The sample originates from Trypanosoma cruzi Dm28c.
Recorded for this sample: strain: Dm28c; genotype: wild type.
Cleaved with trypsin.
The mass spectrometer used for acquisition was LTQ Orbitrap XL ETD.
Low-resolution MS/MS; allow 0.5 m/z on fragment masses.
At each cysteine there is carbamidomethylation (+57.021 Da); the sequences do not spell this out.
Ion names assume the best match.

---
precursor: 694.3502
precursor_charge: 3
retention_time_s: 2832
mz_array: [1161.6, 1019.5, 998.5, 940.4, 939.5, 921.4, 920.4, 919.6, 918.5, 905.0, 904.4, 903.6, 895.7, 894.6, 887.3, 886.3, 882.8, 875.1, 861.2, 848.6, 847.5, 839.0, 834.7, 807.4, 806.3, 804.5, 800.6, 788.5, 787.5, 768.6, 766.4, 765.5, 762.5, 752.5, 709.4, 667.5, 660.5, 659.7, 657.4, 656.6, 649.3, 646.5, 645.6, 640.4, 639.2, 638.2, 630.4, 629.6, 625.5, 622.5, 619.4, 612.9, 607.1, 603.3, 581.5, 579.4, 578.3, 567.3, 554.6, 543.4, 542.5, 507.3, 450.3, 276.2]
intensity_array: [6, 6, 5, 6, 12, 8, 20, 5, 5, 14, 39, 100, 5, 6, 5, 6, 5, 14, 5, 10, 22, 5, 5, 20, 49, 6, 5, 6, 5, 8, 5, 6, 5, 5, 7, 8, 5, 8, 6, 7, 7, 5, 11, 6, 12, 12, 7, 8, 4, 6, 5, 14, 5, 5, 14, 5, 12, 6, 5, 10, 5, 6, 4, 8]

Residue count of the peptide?
Residue count: 19.

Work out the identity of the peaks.
507.3 is y5, 578.3 is y6 +A, 709.4 is y7 +M, 806.3 is y8 +P, 920.4 is y9 +N, 1019.5 is y10 +V, 875.1 is y16^2+, 903.6 is y17^2+ +G, 276.2 is b2 +FK, 1161.6 is b10, 581.5 is b10^2+, 638.2 is b11^2+ +N, 752.5 is b13^2+ +PM, 939.5 is b17^2+, 645.6 is y18^3+ or b18^3+, 579.4 is y6 M+1, 807.4 is y8 M+1, 921.4 is y9 M+1

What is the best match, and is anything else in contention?
1. FKGPEDKLFVNPMATSDGK, high

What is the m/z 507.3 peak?
That's y5 at m/z 507.3, in other words the last 5 residues (TSDGK), charge 1+.

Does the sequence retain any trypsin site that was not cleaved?
The peptide has 2, after K2 and K7.